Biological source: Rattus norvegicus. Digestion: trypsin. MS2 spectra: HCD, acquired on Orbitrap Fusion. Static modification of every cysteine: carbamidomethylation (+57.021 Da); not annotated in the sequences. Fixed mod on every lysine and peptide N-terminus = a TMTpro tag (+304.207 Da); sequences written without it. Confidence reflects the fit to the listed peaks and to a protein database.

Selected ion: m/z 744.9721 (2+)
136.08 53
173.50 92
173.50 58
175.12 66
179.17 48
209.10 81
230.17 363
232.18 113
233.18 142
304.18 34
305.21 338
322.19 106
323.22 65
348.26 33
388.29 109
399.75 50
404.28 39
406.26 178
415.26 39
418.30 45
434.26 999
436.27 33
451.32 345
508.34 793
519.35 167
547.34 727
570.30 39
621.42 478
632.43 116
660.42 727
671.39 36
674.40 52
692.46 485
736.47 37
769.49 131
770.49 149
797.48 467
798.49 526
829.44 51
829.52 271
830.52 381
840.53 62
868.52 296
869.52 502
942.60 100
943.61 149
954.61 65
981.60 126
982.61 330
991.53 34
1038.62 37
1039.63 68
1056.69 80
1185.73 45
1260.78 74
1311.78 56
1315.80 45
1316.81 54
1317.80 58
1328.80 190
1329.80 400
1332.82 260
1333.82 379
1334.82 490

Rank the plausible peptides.
EILHAIGK - high

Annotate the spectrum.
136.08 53 ?
173.50 92 ?
173.50 58 ?
175.12 66 ?
179.17 48 ?
209.10 81 int HA
230.17 363 ?
232.18 113 ?
233.18 142 ?
304.18 34 ?
305.21 338 intact tag
322.19 106 int LHA
323.22 65 ?
348.26 33 ?
388.29 109 ?
399.75 50 ?
404.28 39 ?
406.26 178 a_1
415.26 39 y_5²⁺
418.30 45 ?
434.26 999 b_1
436.27 33 ?
451.32 345 y_1
508.34 793 y_2
519.35 167 a_2
547.34 727 b_2
570.30 39 ?
621.42 478 y_3
632.43 116 a_3
660.42 727 b_3
671.39 36 ?
674.40 52 ?
692.46 485 y_4
736.47 37 ?
769.49 131 a_4
770.49 149 ?
797.48 467 b_4
798.49 526 ?
829.44 51 ?
829.52 271 y_5
830.52 381 ?
840.53 62 a_5
868.52 296 b_5
869.52 502 ?
942.60 100 y_6
943.61 149 ?
954.61 65 ?
981.60 126 b_6
982.61 330 ?
991.53 34 ?
1038.62 37 b_7
1039.63 68 ?
1056.69 80 ?
1185.73 45 ?
1260.78 74 ?
1311.78 56 ?
1315.80 45 ?
1316.81 54 ?
1317.80 58 ?
1328.80 190 ?
1329.80 400 ?
1332.82 260 ?
1333.82 379 ?
1334.82 490 ?

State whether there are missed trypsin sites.
No missed cleavages.

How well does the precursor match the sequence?
Computed m/z 744.9733, giving -1.6 ppm error.